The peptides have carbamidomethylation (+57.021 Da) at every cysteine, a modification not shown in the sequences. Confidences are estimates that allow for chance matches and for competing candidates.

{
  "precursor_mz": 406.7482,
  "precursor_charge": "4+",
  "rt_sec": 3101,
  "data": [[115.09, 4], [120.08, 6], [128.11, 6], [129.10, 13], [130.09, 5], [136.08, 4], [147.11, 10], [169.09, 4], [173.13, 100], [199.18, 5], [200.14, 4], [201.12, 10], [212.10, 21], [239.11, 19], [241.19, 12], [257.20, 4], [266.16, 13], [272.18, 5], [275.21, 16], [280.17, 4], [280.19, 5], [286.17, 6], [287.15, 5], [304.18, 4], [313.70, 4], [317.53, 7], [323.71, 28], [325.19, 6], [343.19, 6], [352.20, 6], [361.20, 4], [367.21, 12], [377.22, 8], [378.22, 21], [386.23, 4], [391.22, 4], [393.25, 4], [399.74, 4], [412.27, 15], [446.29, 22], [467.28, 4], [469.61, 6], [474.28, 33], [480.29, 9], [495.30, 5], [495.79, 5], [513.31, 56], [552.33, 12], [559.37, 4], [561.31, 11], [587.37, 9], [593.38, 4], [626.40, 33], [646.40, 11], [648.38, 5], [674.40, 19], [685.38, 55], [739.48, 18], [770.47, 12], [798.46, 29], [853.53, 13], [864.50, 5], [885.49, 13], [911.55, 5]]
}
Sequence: SLFRGLPNLITHKK 99%
PTMs: none; Formula: C75H126N22O18; Calculated monoisotopic mass: 1622.9620 Da; Intensity explained: 64%; From protein: Zinc finger protein 800 (ZNF800, Q2TB10); Residues: 76-89; Protein's organism: Homo sapiens; Observed mass: 1622.964 Da
Annotated peaks: {"Imm-F": 120.08, "y1-H2O": 129.10, "y1-NH3": 130.09, "y1": 147.11, "a2": 173.13, "b2": 201.12, "PN internal": 212.10, "TH internal": 239.11, "y2-H2O": 257.20, "HK internal": 266.16, "y2": 275.21, "FR internal": 304.18, "y5(2+)": 313.70, "y8(3+)": 317.53, "LPN internal": 325.19, "ITH internal": 352.20, "FRG internal": 361.20, "THK internal": 367.21, "b7-H2O(2+)": 377.22, "b7(2+)": 386.23, "y3": 412.27, "y8-NH3(2+)": 467.28, "LFRG internal": 474.28, "ITHK internal": 480.29, "y4-H2O": 495.30, "y4": 513.31, "y10-NH3(2+)": 552.33, "b5": 561.31, "y5": 626.40, "a6": 646.40, "b6": 674.40, "y6": 739.48, "y7": 853.53, "b8": 885.49}

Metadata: Source organism: Homo sapiens. Proteolytic enzyme: trypsin. The method of fragmentation was HCD.